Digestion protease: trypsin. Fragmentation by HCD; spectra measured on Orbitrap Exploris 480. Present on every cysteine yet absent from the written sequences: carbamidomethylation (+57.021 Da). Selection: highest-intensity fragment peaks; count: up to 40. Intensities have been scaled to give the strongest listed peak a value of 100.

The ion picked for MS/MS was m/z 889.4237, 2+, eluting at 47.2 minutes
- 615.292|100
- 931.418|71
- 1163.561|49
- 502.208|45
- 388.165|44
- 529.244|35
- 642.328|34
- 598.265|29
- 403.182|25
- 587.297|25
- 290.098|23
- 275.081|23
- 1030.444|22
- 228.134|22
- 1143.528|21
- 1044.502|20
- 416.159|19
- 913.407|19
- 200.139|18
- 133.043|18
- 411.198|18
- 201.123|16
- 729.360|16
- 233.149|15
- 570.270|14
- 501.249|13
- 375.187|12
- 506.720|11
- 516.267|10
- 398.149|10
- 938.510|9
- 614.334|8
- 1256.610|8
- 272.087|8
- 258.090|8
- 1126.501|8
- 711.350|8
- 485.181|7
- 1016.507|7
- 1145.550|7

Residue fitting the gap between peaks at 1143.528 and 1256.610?
That is a gap of 113.082, so it matches leucine or isoleucine (L/I) (residue mass 113.084).

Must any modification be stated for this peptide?
Modifications to report: none.

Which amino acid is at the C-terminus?
Threonine [T].

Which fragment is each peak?
mz,ion
615.292,b5
1163.561,y11
502.208,b4
388.165,b3
529.244,PCSAL internal
642.328,PCSALL internal
598.265,b5-NH3
403.182,LSSD internal
587.297,a5
290.098,SSD internal
275.081,CN internal
1030.444,b9
228.134,b2
1143.528,b10
416.159,PCSA internal
200.139,a2
133.043,imm(C(cam))
201.123,LS internal
233.149,y2
501.249,LCNI internal
1256.610,b11
272.087,SSD-H2O internal
258.090,PC internal
1126.501,b10-NH3
485.181,b4-NH3
1145.550,y11-H2O

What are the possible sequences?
{"NLCNIPCSALLSSDIT": "near certain, 99%"}